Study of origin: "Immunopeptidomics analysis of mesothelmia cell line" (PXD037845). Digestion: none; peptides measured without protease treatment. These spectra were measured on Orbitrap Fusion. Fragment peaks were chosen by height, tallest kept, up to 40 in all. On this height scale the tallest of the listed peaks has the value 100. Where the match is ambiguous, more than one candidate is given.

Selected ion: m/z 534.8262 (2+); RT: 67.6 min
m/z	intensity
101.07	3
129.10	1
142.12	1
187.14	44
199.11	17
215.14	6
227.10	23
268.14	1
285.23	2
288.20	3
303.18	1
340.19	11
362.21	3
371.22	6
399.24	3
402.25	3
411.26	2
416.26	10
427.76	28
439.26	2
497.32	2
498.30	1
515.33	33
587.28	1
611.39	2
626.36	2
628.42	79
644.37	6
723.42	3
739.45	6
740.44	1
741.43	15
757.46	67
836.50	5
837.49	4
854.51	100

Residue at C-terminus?
Leucine or isoleucine (L/I)

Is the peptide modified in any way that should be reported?
None to report.

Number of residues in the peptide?
The peptide has 9 residues.

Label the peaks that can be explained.
854.51 (y7); 628.42 (y5); 757.46 (y6); 187.14 (a2); 515.33 (y4); 427.76 (y7^2); 227.10 (internal PE); 199.11 (internal PE-28); 340.19 (internal LPE); 416.26 (y3); 215.14 (b2); 739.45 (y6-18); 836.50 (y7-18); 837.49 (y7-17); 399.24 (y3-17); 288.20 (y2); 723.42 (internal PELVQR); 439.26 (internal PELV); 611.39 (y5-17); 497.32 (y4-18); 498.30 (y4-17); 740.44 (y6-17)

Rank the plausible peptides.
TLPELVQRL (99%)